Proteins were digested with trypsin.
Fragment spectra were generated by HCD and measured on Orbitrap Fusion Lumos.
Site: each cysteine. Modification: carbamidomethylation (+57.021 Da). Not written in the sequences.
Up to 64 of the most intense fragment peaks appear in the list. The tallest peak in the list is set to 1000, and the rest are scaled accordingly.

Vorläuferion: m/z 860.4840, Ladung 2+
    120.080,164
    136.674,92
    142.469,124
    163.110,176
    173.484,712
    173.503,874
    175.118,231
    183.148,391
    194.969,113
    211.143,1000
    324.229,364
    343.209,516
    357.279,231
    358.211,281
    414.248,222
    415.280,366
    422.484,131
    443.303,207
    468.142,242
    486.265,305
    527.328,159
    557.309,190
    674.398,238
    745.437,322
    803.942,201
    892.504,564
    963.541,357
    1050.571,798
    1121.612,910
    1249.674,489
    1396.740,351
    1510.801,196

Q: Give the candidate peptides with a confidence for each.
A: LPLFQASAFAFLAPAR (0.99)

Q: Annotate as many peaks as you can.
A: 211.14 b2, 1121.61 y11, 1050.57 y10, 892.50 y8, 343.21 y3, 1249.67 y12, 183.15 a2, 324.23 b3, 963.54 y9, 1396.74 y13, 745.44 y7, 358.21 int(PLF), 674.40 y6, 175.12 y1, 414.25 y4, 803.94 y15^2+, 557.31 int(PLFQA), 120.08 imm F, 527.33 y5

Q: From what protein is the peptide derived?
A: Solute carrier family 23 member 2 (Slc23a2, Q9EPR4), residues 162 to 177.

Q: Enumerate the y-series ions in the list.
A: y1, y3, y4, y5, y6, y7, y8, y9, y10, y11, y12, y13 and y15.

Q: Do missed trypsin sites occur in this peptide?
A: No site was missed.

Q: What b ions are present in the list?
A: b2 and b3.